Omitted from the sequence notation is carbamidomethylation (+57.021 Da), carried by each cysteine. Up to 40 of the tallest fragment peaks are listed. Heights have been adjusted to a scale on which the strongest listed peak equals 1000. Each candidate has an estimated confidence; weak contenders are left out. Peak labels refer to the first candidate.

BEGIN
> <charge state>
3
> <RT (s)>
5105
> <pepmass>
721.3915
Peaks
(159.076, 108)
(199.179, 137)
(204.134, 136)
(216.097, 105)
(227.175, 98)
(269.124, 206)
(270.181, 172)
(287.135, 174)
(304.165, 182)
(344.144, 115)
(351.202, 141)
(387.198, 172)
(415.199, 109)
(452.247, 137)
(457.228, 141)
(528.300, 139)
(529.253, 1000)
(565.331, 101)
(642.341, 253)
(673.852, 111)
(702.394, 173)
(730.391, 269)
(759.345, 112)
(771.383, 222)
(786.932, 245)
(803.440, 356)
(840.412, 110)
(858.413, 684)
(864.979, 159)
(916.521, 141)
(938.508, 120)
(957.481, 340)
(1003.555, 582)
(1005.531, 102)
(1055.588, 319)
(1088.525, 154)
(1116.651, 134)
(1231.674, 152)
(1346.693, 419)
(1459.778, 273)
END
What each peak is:
y_2 +GK	204.134
y_3 +F	351.202
y_4 +T	452.247
y_5 +L	565.331
y_6 +H	702.394
y_7 +T	803.440
y_8 +I	916.521
y_9 +S	1003.555
y_10 +I	1116.651
y_11 +D	1231.674
y_12 +D	1346.693
y_12^2	673.852
y_13 +L	1459.778
y_13^2	730.391
y_14^2 +I	786.932
y_16^2 +GV	864.979
y_17^2 +F	938.508
b_2 +AS	159.076
b_3 +Q	287.135
b_3-H2O	269.124
int. IL-CO	199.179
int. SQ	216.097
int. IL	227.175
int. GVI	270.181
int. FGV	304.165
int. LDD	344.144
int. ILDD	457.228
Interpretation: ASQFGVILDDISITHLTFGK
Match confidence: very strong
Monoisotopic mass: 2161.1419 Da; Precursor mass error: +5.0 ppm; Share of listed intensity explained: 58%; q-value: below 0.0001; Species: Nasonia vitripennis; Measured neutral mass: 2161.153 Da

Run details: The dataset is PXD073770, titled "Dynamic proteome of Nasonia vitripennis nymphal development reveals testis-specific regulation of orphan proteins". Origin (species): Nasonia vitripennis. Enzyme used for proteolysis: trypsin. Data acquired on Q Exactive HF.